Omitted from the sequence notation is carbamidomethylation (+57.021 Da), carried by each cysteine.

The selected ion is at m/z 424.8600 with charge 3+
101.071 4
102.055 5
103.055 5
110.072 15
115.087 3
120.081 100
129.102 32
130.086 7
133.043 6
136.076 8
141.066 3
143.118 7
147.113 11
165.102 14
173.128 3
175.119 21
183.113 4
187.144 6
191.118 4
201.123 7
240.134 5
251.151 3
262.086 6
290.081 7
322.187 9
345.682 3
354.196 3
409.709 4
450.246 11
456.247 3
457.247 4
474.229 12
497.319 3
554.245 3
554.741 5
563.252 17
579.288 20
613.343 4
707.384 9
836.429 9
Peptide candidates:
  FCEEKEQFR	0.99
Modifications: only the fixed ones
Molecular formula: C55H81N15O18S
Monoisotopic mass: 1271.5605 Da
Explained intensity: 63%
Bond coverage: 7 of 8
Protein's organism: Homo sapiens
Order not shown by the fragments: C2-E3
Peak labels: 101.07 = immonium Q, 102.06 = immonium E, 120.08 = immonium F, 133.04 = immonium C(cam), 175.12 = y1, 262.09 = int CE-CO, 290.08 = int CE, 322.19 = y2, 345.68 = y5-NH3++, 354.20 = y5++, 409.71 = y6-H2O++, 450.25 = y3, 474.23 = y7-H2O++, 554.25 = y8-H2O++, 554.74 = y8-NH3++, 563.25 = y8++, 579.29 = y4, 707.38 = y5, 836.43 = y6

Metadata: The sample was sourced from Homo sapiens. Experimental condition: material: ejaculated spermatozoa. The digestion used trypsin. MS/MS fragmentation: HCD.